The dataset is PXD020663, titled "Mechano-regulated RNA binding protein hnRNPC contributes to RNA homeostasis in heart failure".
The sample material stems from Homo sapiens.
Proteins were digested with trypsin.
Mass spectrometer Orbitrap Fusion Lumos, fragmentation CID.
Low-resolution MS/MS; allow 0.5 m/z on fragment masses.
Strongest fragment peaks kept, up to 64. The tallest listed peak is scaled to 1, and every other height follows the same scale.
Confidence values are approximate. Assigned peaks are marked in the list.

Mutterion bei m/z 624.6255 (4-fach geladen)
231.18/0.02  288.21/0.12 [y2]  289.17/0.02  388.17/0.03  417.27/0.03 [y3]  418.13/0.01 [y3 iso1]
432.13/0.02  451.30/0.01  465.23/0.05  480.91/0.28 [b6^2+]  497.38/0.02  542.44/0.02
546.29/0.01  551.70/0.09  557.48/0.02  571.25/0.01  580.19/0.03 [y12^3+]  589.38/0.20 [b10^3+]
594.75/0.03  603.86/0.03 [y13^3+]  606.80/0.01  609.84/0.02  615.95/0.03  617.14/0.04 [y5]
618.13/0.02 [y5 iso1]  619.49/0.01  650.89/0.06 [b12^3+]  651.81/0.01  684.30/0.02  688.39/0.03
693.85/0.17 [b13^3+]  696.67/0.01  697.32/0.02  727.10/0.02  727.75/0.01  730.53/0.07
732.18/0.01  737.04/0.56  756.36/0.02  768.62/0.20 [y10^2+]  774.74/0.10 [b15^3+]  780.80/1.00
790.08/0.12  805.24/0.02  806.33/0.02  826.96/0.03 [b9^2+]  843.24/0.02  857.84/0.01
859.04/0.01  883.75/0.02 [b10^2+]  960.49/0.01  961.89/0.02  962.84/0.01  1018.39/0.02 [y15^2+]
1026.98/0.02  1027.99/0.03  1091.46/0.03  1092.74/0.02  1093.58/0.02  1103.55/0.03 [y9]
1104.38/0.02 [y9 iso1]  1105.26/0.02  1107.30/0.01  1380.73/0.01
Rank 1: (tmtpro)-RILASDK(tmtpro)PYILAEELR (very high)
Elemental formula: C101[13C]14H193N25[15N]4O31; Theoretical neutral mass: 2494.4768 Da; Bond coverage: 12 of 15; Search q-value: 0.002; Protein: Alpha-actinin-2 (ACTN2, P35609); Location: 836-851; Protein's organism: Homo sapiens; Termini: one end was not made by the enzyme; Residues whose order the peaks leave open: S5-D6, P8-Y9